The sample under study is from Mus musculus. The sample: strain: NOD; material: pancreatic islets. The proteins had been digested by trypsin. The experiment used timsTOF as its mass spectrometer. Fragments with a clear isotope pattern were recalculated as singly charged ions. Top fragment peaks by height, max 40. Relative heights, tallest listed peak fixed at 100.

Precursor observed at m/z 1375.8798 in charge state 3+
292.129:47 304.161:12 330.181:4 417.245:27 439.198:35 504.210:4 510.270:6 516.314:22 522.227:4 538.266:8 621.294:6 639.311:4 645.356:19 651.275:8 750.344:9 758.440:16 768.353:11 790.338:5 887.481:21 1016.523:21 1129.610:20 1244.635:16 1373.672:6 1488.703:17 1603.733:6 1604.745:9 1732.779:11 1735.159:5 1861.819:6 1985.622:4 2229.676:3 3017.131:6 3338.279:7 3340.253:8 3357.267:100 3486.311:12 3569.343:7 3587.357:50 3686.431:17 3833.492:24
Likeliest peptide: YQFVTEPEDEEDEEDEEEEEDDEDLEELEVLER and a sodium ion in place of a proton (+21.982 Da), position not fixed by the fragments
Chance of being right: 90%
Precursor neutral mass: 4124.618 Da
Fragment annotation:
ion	m/z
b2	292.129
b3	439.198
y3	417.245
y4	516.314
y7	887.481
y8	1016.523
y9	1129.610
y5	645.356
y12	1488.703
y10	1244.635
y6	758.440
y2	304.161
b6	768.353
y14	1732.779
y13 iso1	1604.745
b6-H2O	750.344
b4	538.266
y27-H2O	3340.253
y11	1373.672
y24	3017.131
a4	510.270
y13	1603.733
y15	1861.819
y28-H2O²⁺	1735.159
b5	639.311